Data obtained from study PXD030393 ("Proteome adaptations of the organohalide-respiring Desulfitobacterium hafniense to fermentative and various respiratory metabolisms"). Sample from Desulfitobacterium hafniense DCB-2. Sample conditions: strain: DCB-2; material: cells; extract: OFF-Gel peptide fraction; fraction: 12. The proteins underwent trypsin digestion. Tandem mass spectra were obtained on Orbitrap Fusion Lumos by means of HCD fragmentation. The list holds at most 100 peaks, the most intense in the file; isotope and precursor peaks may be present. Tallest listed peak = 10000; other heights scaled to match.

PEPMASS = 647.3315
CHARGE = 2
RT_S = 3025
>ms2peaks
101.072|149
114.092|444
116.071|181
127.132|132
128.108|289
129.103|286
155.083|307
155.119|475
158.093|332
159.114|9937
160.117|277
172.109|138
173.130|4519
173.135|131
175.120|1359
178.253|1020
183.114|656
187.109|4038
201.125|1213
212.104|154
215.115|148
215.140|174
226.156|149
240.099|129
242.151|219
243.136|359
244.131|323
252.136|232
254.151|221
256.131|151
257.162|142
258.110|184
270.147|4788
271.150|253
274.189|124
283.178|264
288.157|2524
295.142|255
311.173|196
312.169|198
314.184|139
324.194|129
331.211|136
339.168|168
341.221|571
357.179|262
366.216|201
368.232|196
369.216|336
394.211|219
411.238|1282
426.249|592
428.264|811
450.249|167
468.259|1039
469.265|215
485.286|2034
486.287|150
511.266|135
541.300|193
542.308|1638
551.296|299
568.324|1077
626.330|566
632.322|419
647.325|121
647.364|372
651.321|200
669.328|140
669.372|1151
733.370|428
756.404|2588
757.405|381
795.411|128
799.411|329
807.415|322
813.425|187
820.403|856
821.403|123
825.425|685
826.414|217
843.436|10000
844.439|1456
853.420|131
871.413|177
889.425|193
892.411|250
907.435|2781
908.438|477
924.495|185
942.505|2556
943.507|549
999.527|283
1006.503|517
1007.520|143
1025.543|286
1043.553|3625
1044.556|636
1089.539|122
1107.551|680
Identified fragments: 843.44 y9-CH4SO; 159.11 a2; 270.15 b3-H2O; 173.13 internal VT-CO; 187.11 b2; 1043.55 y11-CH4SO; 907.44 y9; 756.40 y8-CH4SO; 942.51 y10-CH4SO; 288.16 b3; 485.29 y5; 844.44 y9-CH4SO isotope; 175.12 y1; 411.24 y4-NH3; 201.13 internal VT; 669.37 y7-CH4SO; 568.32 y6-CH4SO; 468.26 y5-NH3; 820.40 y8; 428.26 y4; 1107.55 y11; 183.11 internal VT-H2O; 1044.56 y11-CH4SO isotope; 943.51 y10-CH4SO isotope; 1006.50 y10; 908.44 y9 isotope; 733.37 y7; 632.32 y6; 757.41 y8-CH4SO isotope; 369.22 b4-H2O; 158.09 y1-NH3; 155.08 internal GP; 160.12 a2 isotope; 271.15 b3-H2O isotope; 254.15 internal PGV; 469.27 y5-NH3 isotope; 311.17 internal GPGV; 889.43 y9-H2O; 212.10 internal GPG; 486.29 y5 isotope; 257.16 y2-NH3; 314.18 y3-NH3; 331.21 y3; 127.13 reporter; 274.19 y2; 821.40 y8 isotope; 1089.54 y11-H2O
Potential peptides:
  SVTVSSTM[Oxidation]GPGVR: almost certain
PTMs: oxidation on M8; Theoretical neutral mass: 1292.6395 Da; Mass error: +6.9 ppm; Cleavages seen: 11 of 12; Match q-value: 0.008; From protein: Large ribosomal subunit protein uL1 (rplA, B8G1V1); Position in protein: 211-223; Protein's organism: Desulfitobacterium hafniense; Order taken from the database: S1-V2